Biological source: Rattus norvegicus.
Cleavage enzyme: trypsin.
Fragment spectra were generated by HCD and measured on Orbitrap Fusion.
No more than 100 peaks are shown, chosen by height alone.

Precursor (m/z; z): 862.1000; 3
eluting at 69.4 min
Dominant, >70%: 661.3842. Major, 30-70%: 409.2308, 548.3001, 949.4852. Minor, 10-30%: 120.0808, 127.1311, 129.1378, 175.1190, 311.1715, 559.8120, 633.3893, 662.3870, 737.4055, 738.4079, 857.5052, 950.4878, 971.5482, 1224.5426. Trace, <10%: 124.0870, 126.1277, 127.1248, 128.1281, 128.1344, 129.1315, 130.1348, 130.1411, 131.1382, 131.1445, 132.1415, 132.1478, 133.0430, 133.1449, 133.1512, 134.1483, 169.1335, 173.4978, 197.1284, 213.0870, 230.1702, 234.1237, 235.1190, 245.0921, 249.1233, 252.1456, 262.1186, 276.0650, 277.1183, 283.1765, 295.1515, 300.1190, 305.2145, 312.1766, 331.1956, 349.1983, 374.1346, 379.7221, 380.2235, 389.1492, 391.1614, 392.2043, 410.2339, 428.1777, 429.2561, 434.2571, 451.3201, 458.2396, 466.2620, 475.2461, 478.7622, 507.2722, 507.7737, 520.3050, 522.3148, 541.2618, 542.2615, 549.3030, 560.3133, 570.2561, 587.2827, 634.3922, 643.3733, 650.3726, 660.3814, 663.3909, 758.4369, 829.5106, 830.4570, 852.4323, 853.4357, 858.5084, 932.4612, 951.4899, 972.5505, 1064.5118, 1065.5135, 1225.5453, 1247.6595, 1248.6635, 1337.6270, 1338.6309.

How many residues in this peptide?
Its length is 19 residues.

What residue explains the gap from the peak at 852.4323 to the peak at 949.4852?
Peak-to-peak difference 97.0529; matches proline (P), residue mass 97.0528.

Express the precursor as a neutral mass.
2583.278 Da. Working: subtract the proton mass 1.00728 from the m/z, then multiply by 3.

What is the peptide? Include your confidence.
[+304.2071]-ENLPVNFELC[+57.0215]DPDSQLPHR, 99%

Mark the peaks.
120.0808	imm(F)
126.1277	reporter
127.1248	reporter
127.1311	reporter
128.1281	reporter
128.1344	reporter
129.1315	reporter
129.1378	reporter
130.1348	reporter
130.1411	reporter
131.1382	reporter
131.1445	reporter
132.1415	reporter
132.1478	reporter
133.0430	imm(C(cam))
133.1449	reporter
133.1512	reporter
134.1483	reporter
169.1335	int(PV-CO)
175.1190	y1
197.1284	int(PV)
213.0870	int(DP)
234.1237	int(NF-CO)
235.1190	int(PH)
249.1233	int(FE-CO)
262.1186	int(NF)
276.0650	int(C[+57.0215]D)
277.1183	int(FE)
295.1515	y2-NH3
300.1190	int(PDS)
305.2145	tag ion
311.1715	int(PVN)
312.1766	int(PVN)+i
389.1492	int(LC[+57.0215]D)
391.1614	int(NFE)
392.2043	y3-NH3
409.2308	y3
410.2339	y3+i
428.1777	int(PDSQ)
434.2571	b1
458.2396	int(PVNF)
475.2461	y8^2
520.3050	a2
522.3148	y4
541.2618	int(PDSQL)
548.3001	b2
549.3030	b2+i
587.2827	int(PVNFE)
633.3893	a3
634.3922	a3+i
643.3733	b3-H2O
650.3726	y5
661.3842	b3
662.3870	b3+i
663.3909	b3+2i
737.4055	y6
738.4079	y6+i
758.4369	b4
829.5106	a5
852.4323	y7
853.4357	y7+i
857.5052	b5
858.5084	b5+i
932.4612	y8-NH3
949.4852	y8
950.4878	y8+i
951.4899	y8+2i
971.5482	b6
972.5505	b6+i
1064.5118	y9
1065.5135	y9+i
1224.5426	y10
1225.5453	y10+i
1247.6595	b8
1248.6635	b8+i
1337.6270	y11
1338.6309	y11+i

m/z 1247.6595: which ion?
m/z 1247.6595 is b8: the first 8 residues (ENLPVNFE), charge 1+.

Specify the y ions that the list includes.
y1, y3, y4, y5, y6, y7, y8, y9, y10 and y11.